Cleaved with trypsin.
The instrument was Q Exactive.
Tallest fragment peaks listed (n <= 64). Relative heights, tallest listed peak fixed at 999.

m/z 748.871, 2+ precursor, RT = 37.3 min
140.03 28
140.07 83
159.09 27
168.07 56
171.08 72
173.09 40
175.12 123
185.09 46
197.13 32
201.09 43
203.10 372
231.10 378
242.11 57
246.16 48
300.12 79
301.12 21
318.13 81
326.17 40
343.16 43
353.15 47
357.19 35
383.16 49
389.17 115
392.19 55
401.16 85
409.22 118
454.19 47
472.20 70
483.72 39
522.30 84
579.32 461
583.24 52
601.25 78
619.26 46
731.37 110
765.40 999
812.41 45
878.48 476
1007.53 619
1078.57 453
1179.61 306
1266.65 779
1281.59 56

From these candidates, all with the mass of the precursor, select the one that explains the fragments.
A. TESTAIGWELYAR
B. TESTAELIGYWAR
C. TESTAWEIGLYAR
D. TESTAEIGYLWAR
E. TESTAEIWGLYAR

The answer is E. Number of matched b and y ions: 10 for A, 11 for B, 11 for C, 11 for D and 14 for E.

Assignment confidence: confident, 99%
Annotated peaks: {"765.40": "y6", "1266.65": "y11", "1007.53": "y8", "878.48": "y7", "579.32": "y5", "1078.57": "y9", "231.10": "b2", "203.10": "a2", "1179.61": "y10", "175.12": "y1", "409.22": "y3", "389.17": "int. ESTA", "401.16": "b4-H2O", "522.30": "y4", "318.13": "b3", "300.12": "b3-H2O", "601.25": "b6-H2O", "472.20": "b5-H2O", "392.19": "y3-NH3", "246.16": "y2", "619.26": "b6", "201.09": "int. AE", "173.09": "int. TA", "357.19": "int. IWG", "159.09": "imm. W"}